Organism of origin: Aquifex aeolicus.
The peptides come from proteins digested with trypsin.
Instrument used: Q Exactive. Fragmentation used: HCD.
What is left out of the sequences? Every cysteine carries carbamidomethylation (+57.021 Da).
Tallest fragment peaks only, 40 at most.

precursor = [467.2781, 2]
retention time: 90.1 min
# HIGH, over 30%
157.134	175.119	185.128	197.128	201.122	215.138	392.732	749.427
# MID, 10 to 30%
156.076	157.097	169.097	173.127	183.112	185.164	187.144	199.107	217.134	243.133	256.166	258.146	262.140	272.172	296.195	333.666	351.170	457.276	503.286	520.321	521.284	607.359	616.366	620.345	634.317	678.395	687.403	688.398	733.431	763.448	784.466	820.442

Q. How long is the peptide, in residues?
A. 9 residues in total.

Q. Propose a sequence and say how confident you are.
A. AIAATFALR
Probability correct: 95%

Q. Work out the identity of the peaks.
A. 157.134 [a2]; 175.119 [y1]; 185.128 [b2]; 256.166 [b3]; 607.359 [y5]; 678.395 [y6]; 749.427 [y7]

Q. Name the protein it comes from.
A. Rhodanese domain-containing protein (aq_1599, O67534), residues 120 to 128.

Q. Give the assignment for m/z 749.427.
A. The signal at m/z 749.427 corresponds to y7, namely the last 7 residues (AATFALR), charge 1+.

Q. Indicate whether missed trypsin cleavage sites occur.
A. None.

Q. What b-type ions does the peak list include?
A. b2 and b3.